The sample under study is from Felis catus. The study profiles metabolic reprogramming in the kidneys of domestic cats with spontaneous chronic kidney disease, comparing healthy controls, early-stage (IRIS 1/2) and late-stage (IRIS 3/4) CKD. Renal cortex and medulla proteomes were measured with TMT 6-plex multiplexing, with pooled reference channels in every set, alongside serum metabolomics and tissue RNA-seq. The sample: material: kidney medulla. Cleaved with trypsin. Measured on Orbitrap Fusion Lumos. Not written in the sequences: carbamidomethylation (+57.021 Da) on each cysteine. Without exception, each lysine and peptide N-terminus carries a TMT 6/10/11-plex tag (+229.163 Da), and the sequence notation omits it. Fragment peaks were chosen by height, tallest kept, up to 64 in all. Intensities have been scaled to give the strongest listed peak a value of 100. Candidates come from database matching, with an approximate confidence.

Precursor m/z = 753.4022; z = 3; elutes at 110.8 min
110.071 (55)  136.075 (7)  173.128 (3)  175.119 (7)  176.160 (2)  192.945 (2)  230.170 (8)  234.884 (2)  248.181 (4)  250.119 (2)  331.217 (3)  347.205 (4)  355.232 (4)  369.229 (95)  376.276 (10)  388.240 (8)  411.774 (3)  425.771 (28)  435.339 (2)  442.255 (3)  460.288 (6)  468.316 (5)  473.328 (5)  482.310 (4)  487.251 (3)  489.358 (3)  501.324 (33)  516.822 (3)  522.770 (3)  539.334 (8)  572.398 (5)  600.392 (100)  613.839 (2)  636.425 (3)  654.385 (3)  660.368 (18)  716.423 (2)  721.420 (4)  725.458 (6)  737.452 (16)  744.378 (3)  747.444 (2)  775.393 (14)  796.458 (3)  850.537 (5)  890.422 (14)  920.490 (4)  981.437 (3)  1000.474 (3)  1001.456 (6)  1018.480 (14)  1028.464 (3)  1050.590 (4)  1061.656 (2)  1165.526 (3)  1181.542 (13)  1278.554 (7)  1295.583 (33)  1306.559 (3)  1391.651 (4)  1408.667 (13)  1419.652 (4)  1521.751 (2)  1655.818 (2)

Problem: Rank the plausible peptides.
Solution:
1. SAIVHLINYQDDAELATR [99%]

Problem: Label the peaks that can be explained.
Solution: 175.119 (y1), 347.205 (y3), 460.288 (y4), 660.368 (y6), 775.393 (y7), 890.422 (y8), 1018.480 (y9), 1181.542 (y10), 1295.583 (y11), 1408.667 (y12), 1521.751 (y13), 388.240 (b2), 501.324 (b3), 600.392 (b4), 737.452 (b5), 369.229 (b5²⁺), 850.537 (b6), 425.771 (b6²⁺), 482.310 (b7²⁺), 539.334 (b8²⁺), 1000.474 (y9-H2O), 1001.456 (y9-NH3), 1278.554 (y11-NH3), 1391.651 (y12-NH3), 473.328 (a3), 572.398 (a4), 110.071 (imm. H), 136.075 (imm. Y), 230.170 (cleaved tag)

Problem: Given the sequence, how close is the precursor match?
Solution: The m/z calculates to 753.4041, so the error is -2.6 ppm.

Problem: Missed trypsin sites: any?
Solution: Missed cleavages: none.

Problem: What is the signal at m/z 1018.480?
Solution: The ion observed at m/z 1018.480 is y9. It represents the last 9 residues (QDDAELATR), charge 1+.